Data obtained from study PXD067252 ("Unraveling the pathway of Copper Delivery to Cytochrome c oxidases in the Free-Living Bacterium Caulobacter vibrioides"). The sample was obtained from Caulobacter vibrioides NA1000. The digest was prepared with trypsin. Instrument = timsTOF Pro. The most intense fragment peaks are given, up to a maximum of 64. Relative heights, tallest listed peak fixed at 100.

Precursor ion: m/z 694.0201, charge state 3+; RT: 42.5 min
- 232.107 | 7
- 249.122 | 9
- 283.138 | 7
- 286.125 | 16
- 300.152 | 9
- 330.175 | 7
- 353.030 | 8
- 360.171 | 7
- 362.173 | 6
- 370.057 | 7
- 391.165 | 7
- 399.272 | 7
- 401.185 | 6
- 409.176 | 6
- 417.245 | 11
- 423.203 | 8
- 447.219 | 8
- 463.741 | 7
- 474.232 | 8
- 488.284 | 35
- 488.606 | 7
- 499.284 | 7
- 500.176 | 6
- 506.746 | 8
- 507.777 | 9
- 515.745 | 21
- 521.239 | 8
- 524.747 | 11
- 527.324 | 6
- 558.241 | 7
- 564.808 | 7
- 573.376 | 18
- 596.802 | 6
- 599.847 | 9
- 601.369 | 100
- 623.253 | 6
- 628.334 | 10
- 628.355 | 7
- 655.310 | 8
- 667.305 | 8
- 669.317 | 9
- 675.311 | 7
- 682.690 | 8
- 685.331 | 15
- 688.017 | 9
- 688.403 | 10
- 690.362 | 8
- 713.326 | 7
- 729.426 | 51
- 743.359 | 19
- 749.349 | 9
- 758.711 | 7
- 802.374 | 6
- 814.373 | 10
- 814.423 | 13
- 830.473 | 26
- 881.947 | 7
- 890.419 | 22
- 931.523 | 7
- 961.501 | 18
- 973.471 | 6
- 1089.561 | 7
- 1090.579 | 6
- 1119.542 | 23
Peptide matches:
1) DALAKEDFTGAMTQLAELR 99%
Formula: C89H146N24O31S; Theoretical neutral mass: 2079.0307 Da; Bonds covered: 13 of 18; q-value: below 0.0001; Measured neutral mass: 2079.038 Da; Order not shown by the fragments: D1-L3, A4-K5, E17-R19
Fragment ions:
ion	m/z
y5	601.369
y6	729.426
y4	488.284
y7	830.473
b11	1119.542
b8	890.419
b10-H2O^2+	515.745
b7	743.359
y8	961.501
y3	417.245
b10^2+	524.747
b6	628.334
b3	300.152
p-H2O^3+	688.017
int. FT	249.122
y9-H2O^2+	507.777
b13-H2O^2+	667.305
y16-H2O^2+	881.947
b5	499.284
y10	1089.561
b9-H2O	973.471